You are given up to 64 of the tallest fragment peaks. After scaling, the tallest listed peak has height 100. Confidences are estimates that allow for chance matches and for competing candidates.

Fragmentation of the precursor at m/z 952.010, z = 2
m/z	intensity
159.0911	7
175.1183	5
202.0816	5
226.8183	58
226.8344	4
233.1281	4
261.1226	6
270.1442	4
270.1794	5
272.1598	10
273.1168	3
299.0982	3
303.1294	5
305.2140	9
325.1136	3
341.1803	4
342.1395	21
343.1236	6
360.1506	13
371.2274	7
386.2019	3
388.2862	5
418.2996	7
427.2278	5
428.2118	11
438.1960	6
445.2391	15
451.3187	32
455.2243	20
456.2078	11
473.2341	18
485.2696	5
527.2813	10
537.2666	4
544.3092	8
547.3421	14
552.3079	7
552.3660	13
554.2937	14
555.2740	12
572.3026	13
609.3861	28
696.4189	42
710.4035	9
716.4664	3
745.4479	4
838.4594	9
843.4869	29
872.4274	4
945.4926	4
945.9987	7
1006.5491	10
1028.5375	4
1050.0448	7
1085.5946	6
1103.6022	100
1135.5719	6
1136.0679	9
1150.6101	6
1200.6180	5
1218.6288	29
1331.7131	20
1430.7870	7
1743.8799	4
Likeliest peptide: SNTGLVIDPYFSGTK(+304.21)
Reliability: near certain
Modified residues: a TMTpro tag on K15
Molecular formula: C80[13C]7H136N18[15N]2O27
Calculated mass: 1902.0059 Da
Bonds covered: 13 of 14
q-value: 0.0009
Stretches of unproven order: S1-N2
Labelled peaks: 451.3187 y1, 552.3660 y2, 609.3861 y3, 696.4189 y4, 843.4869 y5, 1006.5491 y6, 1103.6022 y7, 552.3079 y7++, 1218.6288 y8, 1331.7131 y9, 1430.7870 y10, 202.0816 b2, 303.1294 b3, 360.1506 b4, 473.2341 b5, 572.3026 b6, 1085.5946 y7-H2O, 1200.6180 y8-H2O, 342.1395 b4-H2O, 343.1236 b4-NH3, 455.2243 b5-H2O, 456.2078 b5-NH3, 554.2937 b6-H2O, 555.2740 b6-NH3, 445.2391 a5, 544.3092 a6, 233.1281 internal PY-CO, 261.1226 internal PY, 270.1794 internal GLV, 272.1598 internal TGL, 273.1168 internal NTG, 371.2274 internal TGLV, 386.2019 internal NTGL, 305.2140 tag ion

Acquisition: Proteolysis: trypsin. MS instrument: Orbitrap Fusion Lumos.